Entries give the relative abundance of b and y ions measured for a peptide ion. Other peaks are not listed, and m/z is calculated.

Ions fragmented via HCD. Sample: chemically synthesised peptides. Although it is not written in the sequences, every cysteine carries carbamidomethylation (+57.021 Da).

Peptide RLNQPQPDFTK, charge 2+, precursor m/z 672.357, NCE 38
> 147.113 363 [y1]
> 248.160 269 [y2]
> 305.177 66 [b5++]
> 384.235 204 [b3]
> 395.229 181 [y3]
> 512.294 618 [b4]
> 607.309 193 [y5]
> 609.347 85 [b5]
> 737.405 594 [b6]
> 949.485 999 [b8]
> 1096.553 103 [b9]

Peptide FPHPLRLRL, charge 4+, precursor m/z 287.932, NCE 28
> 132.102 10 [y1]
> 191.597 15 [b3++]
> 256.513 31 [y6+++]
> 279.198 66 [y4++]
> 288.203 493 [y2]
> 302.199 89 [y7+++]
> 334.550 67 [y8+++]
> 335.740 112 [y5++]
> 384.266 999 [y6++]
> 401.287 43 [y3]
> 452.796 411 [y7++]
> 767.525 21 [y6]

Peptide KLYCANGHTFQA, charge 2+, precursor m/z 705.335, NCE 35
> 218.114 514 [y2]
> 242.186 582 [b2]
> 365.182 173 [y3]
> 405.250 651 [b3]
> 472.724 999 [b8++]
> 523.248 784 [b9++]
> 565.280 201 [b4]
> 596.782 193 [b10++]
> 603.289 282 [y5]
> 636.317 158 [b5]
> 660.310 157 [y6]
> 660.811 247 [b11++]
> 750.360 177 [b6]
> 774.353 152 [y7]
> 807.382 539 [b7]
> 845.390 183 [y8]
> 944.441 576 [b8]
> 1005.421 160 [y9]
> 1045.488 167 [b9]
> 1168.484 274 [y10]
> 1192.557 275 [b10]
> 1281.568 238 [y11]

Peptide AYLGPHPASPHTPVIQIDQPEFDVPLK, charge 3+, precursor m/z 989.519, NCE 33
> 147.113 187 [y1]
> 235.108 168 [b2]
> 260.197 107 [y2]
> 348.192 26 [b3]
> 357.250 999 [y3]
> 405.213 58 [b4]
> 447.727 30 [b9++]
> 456.318 300 [y4]
> 472.758 28 [y8++]
> 496.253 13 [b10++]
> 502.266 15 [b5]
> 564.783 260 [b11++]
> 571.345 72 [y5]
> 594.301 22 [y10++]
> 615.307 361 [b12++]
> 639.325 260 [b6]
> 663.833 85 [b13++]
> 713.367 275 [b14++]
> 714.872 14 [y12++]
> 718.413 68 [y6]
> 736.378 19 [b7]
> 769.909 128 [b15++]
> 807.415 76 [b8]
> 833.939 208 [b16++]
> 847.456 22 [y7]
> 869.475 36 [y15++]
> 890.481 53 [b17++]
> 894.447 226 [b9]
> 944.509 317 [y8]
> 947.994 109 [b18++]
> 991.500 21 [b10]
> 1012.023 84 [b19++]
> 1072.567 97 [y9]
> 1125.071 11 [b21++]
> 1128.558 141 [b11]
> 1164.615 24 [y21++]
> 1187.594 217 [y10]
> 1229.606 182 [b12]
> 1256.119 36 [b23++]
> 1300.678 150 [y11]
> 1410.721 16 [b26++]
> 1425.727 42 [b14]
> 1428.737 96 [y12]
> 1538.811 34 [b15]
> 1541.821 71 [y13]
> 1640.889 15 [y14]
> 1737.942 71 [y15]
> 1894.981 14 [b18]

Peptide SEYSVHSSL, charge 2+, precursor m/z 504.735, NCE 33
> 110.071 319 [imm(H)]
> 132.102 118 [y1]
> 217.082 999 [b2]
> 219.134 57 [y2]
> 315.166 8 [y6++]
> 352.156 55 [b6++]
> 380.145 43 [b3]
> 396.698 61 [y7++]
> 443.225 712 [y4]
> 467.177 18 [b4]
> 542.293 167 [y5]
> 629.325 409 [y6]
> 703.305 26 [b6]
> 790.337 20 [b7]
> 792.389 604 [y7]
> 921.431 17 [y8]

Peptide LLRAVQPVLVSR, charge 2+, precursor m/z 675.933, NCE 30
> 175.119 947 [y1]
> 227.175 202 [b2]
> 262.151 75 [y2]
> 361.219 57 [y3]
> 383.277 395 [b3]
> 389.750 81 [b7++]
> 439.285 257 [b8++]
> 474.303 57 [y4]
> 495.827 198 [b9++]
> 545.361 70 [b10++]
> 562.849 277 [y10++]
> 670.425 758 [y6]
> 681.441 517 [b6]
> 798.483 519 [y7]
> 877.562 329 [b8]
> 897.552 300 [y8]
> 968.589 999 [y9]
> 990.646 422 [b9]
> 1089.714 274 [b10]
> 1176.746 362 [b11]

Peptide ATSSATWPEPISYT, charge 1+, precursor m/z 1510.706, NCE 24
> 370.161 3 [y3]
> 418.193 3 [b5]
> 519.241 18 [b6]
> 580.298 146 [y5]
> 705.320 125 [b7]
> 709.340 5 [y6]
> 802.373 13 [b8]
> 806.393 999 [y7]
> 931.416 134 [b9]
> 992.472 192 [y8]
> 1028.468 6 [b10]
> 1093.520 66 [y9]
> 1141.552 132 [b11]
> 1164.557 18 [y10]
> 1228.584 44 [b12]
> 1251.589 13 [y11]
> 1338.621 13 [y12]
> 1391.648 67 [b13]

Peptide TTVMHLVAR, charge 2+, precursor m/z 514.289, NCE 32
> 175.119 68 [y1]
> 203.103 347 [b2]
> 246.156 100 [y2]
> 298.187 516 [y5++]
> 302.171 137 [b3]
> 345.224 243 [y3]
> 363.708 405 [y6++]
> 413.242 364 [y7++]
> 433.212 25 [b4]
> 458.309 533 [y4]
> 463.766 261 [y8++]
> 570.270 65 [b5]
> 595.367 951 [y5]
> 683.354 52 [b6]
> 726.408 999 [y6]
> 782.423 20 [b7]
> 825.476 630 [y7]
> 853.460 8 [b8]
> 926.524 46 [y8]

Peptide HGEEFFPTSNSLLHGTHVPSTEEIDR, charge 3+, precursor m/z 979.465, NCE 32
> 175.119 237 [y1]
> 195.088 350 [b2]
> 324.130 127 [b3]
> 453.173 136 [b4]
> 532.273 94 [y4]
> 600.241 249 [b5]
> 730.346 70 [b13++]
> 739.355 121 [y13++]
> 747.310 385 [b6]
> 827.386 58 [b15++]
> 849.395 57 [y7]
> 946.440 999 [b17++]
> 946.448 999 [y8]
> 1045.516 172 [y9]
> 1095.543 210 [y20++]
> 1182.575 81 [y10]
> 1283.623 74 [y11]
> 1340.644 240 [y12]
> 1459.685 75 [b13]
> 1477.703 104 [y13]
> 1590.787 54 [y14]

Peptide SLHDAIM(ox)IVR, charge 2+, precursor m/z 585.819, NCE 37
> 175.119 999 [y1]
> 201.123 381 [b2]
> 274.187 134 [y2]
> 338.182 508 [b3]
> 387.271 111 [y3]
> 453.209 266 [b4]
> 485.761 866 [y8++]
> 524.246 224 [b5]
> 534.307 101 [y4]
> 647.391 170 [y5]
> 718.428 470 [y6]
> 784.366 77 [b7]
> 833.455 708 [y7]
> 970.514 147 [y8]

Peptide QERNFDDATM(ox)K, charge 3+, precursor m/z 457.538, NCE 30
> 147.113 339 [y1]
> 198.102 17 [y3++]
> 264.630 18 [b4++]
> 291.134 14 [y5++]
> 294.148 420 [y2]
> 338.164 22 [b5++]
> 395.196 769 [y3]
> 395.678 20 [b6++]
> 414.210 78 [b3]
> 422.181 16 [y7++]
> 453.191 23 [b7++]
> 466.233 509 [y4]
> 488.710 50 [b8++]
> 557.253 118 [y9++]
> 581.260 999 [y5]
> 621.775 147 [y10++]
> 675.321 66 [b5]
> 696.287 381 [y6]
> 790.348 57 [b6]
> 905.375 72 [b7]

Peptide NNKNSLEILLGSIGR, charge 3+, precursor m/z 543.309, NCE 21
> 175.119 7 [y1]
> 216.632 1 [y4++]
> 229.093 16 [b2]
> 232.140 32 [y2]
> 301.685 52 [y6++]
> 336.177 6 [b6++]
> 345.224 34 [y3]
> 357.188 8 [b3]
> 358.227 52 [y7++]
> 400.698 76 [b7++]
> 414.769 27 [y8++]
> 432.257 115 [y4]
> 457.241 418 [b8++]
> 479.290 6 [y9++]
> 489.278 999 [y5]
> 513.783 539 [b9++]
> 558.263 8 [b5]
> 570.325 174 [b10++]
> 598.835 32 [b11++]
> 602.362 437 [y6]
> 642.351 11 [b12++]
> 671.347 19 [b6]
> 700.417 34 [y13++]
> 715.446 95 [y7]
> 757.438 3 [y14++]
> 800.390 120 [b7]
> 828.530 19 [y8]
> 913.474 178 [b8]
> 957.573 11 [y9]
> 1026.558 100 [b9]

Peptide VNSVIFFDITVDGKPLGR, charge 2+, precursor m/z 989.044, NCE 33
> 175.119 168 [y1]
> 214.119 289 [b2]
> 232.140 72 [y2]
> 301.151 677 [b3]
> 345.224 30 [y3]
> 400.219 263 [b4]
> 442.277 554 [y4]
> 513.303 92 [b5]
> 528.314 37 [y10++]
> 570.372 39 [y5]
> 585.828 23 [y11++]
> 627.394 999 [y6]
> 659.362 39 [y12++]
> 660.372 48 [b6]
> 732.896 126 [y13++]
> 742.421 273 [y7]
> 789.438 93 [y14++]
> 838.972 22 [y15++]
> 841.489 193 [y8]
> 882.488 48 [y16++]
> 922.467 45 [b8]
> 939.510 27 [y17++]
> 942.537 520 [y9]
> 1035.551 31 [b9]
> 1055.621 418 [y10]
> 1136.599 25 [b10]
> 1170.648 523 [y11]
> 1317.716 670 [y12]
> 1464.785 977 [y13]
> 1535.810 28 [b14]
> 1577.869 480 [y14]
> 1676.937 39 [y15]
> 1763.969 32 [y16]

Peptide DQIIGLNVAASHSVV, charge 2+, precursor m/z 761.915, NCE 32
> 118.086 28 [y1]
> 244.093 999 [b2]
> 357.177 393 [b3]
> 441.246 56 [y4]
> 470.261 37 [b4]
> 527.282 35 [b5]
> 527.288 35 [y11++]
> 528.278 81 [y5]
> 599.315 63 [y6]
> 670.352 102 [y7]
> 769.420 39 [y8]
> 883.463 102 [y9]
> 996.547 42 [y10]
> 1053.569 318 [y11]
> 1166.653 183 [y12]
> 1279.737 49 [y13]